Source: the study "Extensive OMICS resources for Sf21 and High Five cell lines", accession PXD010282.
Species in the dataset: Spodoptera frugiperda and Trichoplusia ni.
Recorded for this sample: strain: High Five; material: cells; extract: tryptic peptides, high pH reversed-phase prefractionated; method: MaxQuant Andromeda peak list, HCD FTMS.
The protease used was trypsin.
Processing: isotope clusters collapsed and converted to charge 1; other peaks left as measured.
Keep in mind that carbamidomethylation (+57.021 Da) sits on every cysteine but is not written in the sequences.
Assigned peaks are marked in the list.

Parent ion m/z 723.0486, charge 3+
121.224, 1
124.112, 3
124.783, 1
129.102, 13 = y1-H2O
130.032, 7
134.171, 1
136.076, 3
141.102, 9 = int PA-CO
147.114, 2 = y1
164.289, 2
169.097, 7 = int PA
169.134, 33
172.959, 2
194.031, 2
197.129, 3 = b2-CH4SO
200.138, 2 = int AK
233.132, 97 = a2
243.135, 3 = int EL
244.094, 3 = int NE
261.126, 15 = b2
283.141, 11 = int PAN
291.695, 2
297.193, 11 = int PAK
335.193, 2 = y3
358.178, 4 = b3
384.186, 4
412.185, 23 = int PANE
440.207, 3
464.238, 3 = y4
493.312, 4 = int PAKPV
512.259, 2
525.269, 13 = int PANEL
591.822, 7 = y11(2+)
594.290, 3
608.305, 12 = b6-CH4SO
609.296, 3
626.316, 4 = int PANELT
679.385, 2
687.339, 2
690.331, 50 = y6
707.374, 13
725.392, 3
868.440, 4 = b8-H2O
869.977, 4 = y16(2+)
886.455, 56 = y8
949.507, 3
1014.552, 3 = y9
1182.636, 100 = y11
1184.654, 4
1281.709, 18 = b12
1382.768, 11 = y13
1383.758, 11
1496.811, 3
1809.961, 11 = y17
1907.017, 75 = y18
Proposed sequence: M[Oxidation]LPANELTVPAKPVPEETSK
Certainty: 99%
Competing matches: none close
Elemental formula: C95H159N23O32S; Precursor error: -0.1 ppm; Backbone bonds with an ion: 11 of 19; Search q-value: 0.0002